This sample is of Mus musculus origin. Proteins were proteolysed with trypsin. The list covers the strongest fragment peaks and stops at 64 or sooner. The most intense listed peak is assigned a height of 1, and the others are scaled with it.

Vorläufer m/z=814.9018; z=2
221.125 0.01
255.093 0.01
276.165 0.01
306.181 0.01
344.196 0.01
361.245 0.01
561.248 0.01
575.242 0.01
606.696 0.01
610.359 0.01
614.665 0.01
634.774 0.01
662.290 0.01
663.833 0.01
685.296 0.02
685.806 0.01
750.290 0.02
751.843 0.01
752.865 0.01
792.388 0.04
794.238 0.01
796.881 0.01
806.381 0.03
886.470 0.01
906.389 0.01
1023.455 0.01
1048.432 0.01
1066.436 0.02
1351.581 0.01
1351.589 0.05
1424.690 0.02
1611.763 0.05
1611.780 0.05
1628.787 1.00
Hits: {"[Carbamidomethyl]-FVSEDDRNTFTLK": 0.40}
Measured neutral mass: 1627.789 Da
Explained peaks: 361.25 -> y3; 1424.69 -> y12; 750.29 -> b6; 906.39 -> b7; 561.25 -> b9++; 634.77 -> b10++; 685.30 -> b11++; 1351.59 -> b11-H2O; 276.17 -> a2; 806.38 -> prec-NH3++; 1628.79 -> prec